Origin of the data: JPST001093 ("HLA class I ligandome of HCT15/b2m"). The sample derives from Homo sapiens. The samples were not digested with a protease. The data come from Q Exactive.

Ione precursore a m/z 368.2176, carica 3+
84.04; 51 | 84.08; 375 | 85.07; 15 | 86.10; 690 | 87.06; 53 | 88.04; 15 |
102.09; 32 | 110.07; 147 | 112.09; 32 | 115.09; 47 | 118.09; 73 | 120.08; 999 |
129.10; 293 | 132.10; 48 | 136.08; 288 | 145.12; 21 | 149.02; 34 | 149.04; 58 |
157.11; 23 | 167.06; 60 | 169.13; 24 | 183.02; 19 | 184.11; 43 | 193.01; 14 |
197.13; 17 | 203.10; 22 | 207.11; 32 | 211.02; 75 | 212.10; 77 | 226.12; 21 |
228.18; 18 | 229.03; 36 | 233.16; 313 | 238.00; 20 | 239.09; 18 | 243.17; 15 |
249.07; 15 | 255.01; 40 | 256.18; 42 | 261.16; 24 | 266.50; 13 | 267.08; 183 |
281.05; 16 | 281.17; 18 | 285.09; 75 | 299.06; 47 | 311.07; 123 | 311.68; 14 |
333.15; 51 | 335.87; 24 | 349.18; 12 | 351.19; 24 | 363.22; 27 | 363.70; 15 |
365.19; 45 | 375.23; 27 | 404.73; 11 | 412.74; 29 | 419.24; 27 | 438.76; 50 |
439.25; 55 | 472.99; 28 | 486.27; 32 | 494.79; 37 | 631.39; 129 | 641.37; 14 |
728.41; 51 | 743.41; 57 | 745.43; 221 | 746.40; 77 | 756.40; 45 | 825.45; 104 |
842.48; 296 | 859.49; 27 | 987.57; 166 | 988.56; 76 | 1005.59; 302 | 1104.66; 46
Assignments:
* 84.04 = imm Q-NH3
* 84.08 = imm K-NH3
* 86.10 = imm L/I
* 87.06 = imm N
* 112.09 = imm R-NH3
* 118.09 = y1
* 120.08 = imm F
* 184.11 = internal-PN-CO
* 212.10 = internal-PN
* 233.16 = a2
* 261.16 = b2
* 375.23 = y3
* 631.39 = y5
* 728.41 = b6
* 745.43 = y6
* 825.45 = y7-NH3
* 842.48 = y7
Plausible peptides:
1. FLPNKQRTV	99%
Modified residues: none | Theoretical neutral mass: 1101.6295 Da | Precursor mass error: +1.4 ppm | Bonds covered: 5 of 8 | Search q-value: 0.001 | Precursor neutral mass: 1101.631 Da | Residues whose order the peaks leave open: F1-L2, K5-Q6, R7-T8